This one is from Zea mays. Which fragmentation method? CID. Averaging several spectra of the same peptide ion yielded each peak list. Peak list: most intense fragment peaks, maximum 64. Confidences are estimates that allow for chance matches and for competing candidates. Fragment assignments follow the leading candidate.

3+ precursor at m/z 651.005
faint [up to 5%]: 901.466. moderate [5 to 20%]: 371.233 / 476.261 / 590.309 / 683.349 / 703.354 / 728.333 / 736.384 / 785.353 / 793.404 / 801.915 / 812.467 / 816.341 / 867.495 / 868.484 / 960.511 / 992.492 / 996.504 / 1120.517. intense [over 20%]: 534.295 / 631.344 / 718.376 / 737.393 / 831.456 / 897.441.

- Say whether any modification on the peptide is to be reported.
  Yes, this peptide has carbamidomethylation on C8.

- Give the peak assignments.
  * 371.233 = y3
* 534.295 = y4
* 590.309 = b5
* 631.344 = y5
* 718.376 = b6
* 831.456 = b7
* 960.511 = y8
* 1120.517 = b9

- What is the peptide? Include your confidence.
  LTFLDQLC[Carbamidomethyl]ELSPYVPR (0.99)

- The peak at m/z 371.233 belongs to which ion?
  mz=371.233; ion=y3; description=the last 3 residues (VPR), charge 1+

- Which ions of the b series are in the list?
  b5, b6, b7 and b9.